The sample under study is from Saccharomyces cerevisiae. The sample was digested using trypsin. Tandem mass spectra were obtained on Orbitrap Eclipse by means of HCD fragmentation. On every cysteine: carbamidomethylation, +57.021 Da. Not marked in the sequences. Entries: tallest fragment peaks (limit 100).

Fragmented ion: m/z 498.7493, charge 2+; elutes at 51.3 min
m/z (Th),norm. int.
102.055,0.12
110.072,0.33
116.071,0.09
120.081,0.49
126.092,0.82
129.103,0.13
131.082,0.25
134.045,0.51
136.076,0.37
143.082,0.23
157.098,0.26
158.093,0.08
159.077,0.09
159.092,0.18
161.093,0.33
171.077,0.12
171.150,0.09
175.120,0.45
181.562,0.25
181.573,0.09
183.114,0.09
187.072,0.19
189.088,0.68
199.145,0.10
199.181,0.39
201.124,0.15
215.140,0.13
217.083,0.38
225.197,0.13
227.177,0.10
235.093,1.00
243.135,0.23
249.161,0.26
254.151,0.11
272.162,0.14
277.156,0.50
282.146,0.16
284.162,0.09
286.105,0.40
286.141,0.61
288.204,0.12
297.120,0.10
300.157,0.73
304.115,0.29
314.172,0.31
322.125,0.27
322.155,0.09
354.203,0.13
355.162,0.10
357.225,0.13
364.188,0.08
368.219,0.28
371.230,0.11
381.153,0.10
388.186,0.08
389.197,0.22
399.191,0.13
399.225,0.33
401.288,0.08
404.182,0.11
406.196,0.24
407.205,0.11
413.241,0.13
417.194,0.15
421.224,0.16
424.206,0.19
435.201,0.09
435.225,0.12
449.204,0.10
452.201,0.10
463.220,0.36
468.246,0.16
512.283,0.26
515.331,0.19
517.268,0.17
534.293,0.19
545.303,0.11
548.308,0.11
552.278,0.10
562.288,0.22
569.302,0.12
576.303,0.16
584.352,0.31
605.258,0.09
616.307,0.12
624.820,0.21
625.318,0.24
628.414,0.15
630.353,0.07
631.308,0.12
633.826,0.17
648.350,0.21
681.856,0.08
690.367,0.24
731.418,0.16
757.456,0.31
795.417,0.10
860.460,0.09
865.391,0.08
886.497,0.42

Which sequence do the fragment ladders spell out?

Precursor record: m/z 498.7493 | charge 2+ | neutral mass 995.484 Da.

Here is the y series, read from the C-terminus and starting from water plus a proton (19.018):
y1 134.045: +115.027 = D
y2 235.093: +101.048 = T
y3 322.125: +87.032 = S
From the end of the y ladder to the whole peptide (MH+): 674.37 = an open gap

The b series is read from the N-terminus and starts from a proton (1.007):
b ion 157.098: +156.091 = a gap that could be R, or G + V
b ion 286.141: +129.043 = E
b ion 399.225: +113.084 = L/I
b ion 562.288: +163.063 = Y

Joining the ladders at b 562.288 and y 322.125: 113.09 = L/I

So far the sequence reads [156.091 Da]ELYLSTD, with masses in place of the unread parts. Each L may be isoleucine.

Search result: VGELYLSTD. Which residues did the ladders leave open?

156.091 Da is VG, whose residues add up to 156.090.
Its calculated mass is 995.481 Da, and the precursor gives 995.484.

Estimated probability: 0.99
Interpreted peaks: 102.06 = immonium E | 129.10 = a2 | 134.05 = y1 | 136.08 = immonium Y | 157.10 = b2 | 217.08 = y2-H2O | 235.09 = y2 | 282.15 = int. GEL-H2O | 286.14 = b3 | 300.16 = int. GEL | 304.12 = y3-H2O | 322.13 = y3 | 364.19 = int. YLS | 371.23 = a4 | 388.19 = int. ELY-H2O | 399.23 = b4 | 406.20 = int. ELY | 463.22 = int. GELY | 534.29 = a5 | 562.29 = b5